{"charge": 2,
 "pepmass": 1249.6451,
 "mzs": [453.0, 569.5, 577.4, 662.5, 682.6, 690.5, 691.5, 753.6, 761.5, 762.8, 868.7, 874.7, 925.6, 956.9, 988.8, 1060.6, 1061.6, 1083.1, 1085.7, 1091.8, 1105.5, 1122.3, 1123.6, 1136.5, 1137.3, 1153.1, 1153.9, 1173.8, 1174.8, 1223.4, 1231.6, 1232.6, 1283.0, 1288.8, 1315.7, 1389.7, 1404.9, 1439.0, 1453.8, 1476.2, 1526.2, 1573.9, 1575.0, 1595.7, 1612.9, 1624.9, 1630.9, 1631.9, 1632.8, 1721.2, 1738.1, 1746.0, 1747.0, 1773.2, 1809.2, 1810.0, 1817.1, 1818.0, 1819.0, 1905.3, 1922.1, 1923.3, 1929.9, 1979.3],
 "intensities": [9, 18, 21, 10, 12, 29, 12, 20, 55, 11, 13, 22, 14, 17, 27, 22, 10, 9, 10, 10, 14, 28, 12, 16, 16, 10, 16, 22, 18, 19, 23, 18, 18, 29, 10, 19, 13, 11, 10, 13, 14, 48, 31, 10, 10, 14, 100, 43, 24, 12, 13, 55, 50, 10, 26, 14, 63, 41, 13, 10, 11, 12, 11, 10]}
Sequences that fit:
* IIAGDVLADGPSTDLGELALGQNMK: 0.50
* ILAGDVLADGPSTDLGELALGQNMK: 0.50
Precursor neutral mass: 2497.276 Da
Fragment assignments (top candidate):
577.4  y5
690.5  y6 +L
761.5  y7 +A
874.7  y8 +L
1060.6  y10 +GE
1173.8  y11 +L
1288.8  y12 +D
1389.7  y13 +T
1573.9  y15 +PS
1630.9  y16 +G
1746.0  y17 +D
1817.1  y18 +A
569.5  b6
682.6  b7 +L
753.6  b8 +A
868.7  b9 +D
925.6  b10 +G
1439.0  b15
1624.9  b17 +GE
1738.1  b18 +L
1809.2  b19 +A
1922.1  b20 +L
1979.3  b21 +G
1612.9  y16-18
1091.8  b12-18
691.5  y6+i
1061.6  y10+i
1174.8  y11+i
1575.0  y15+i
1631.9  y16+i
1747.0  y17+i
1810.0  b19+i
1818.0  y18+i
1923.3  b20+i

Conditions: The study covers Bathymodiolus thermophilus and Bathymodiolus azoricus. Digestion of the proteins employed trypsin. Low-resolution MS/MS; allow 0.5 m/z on fragment masses.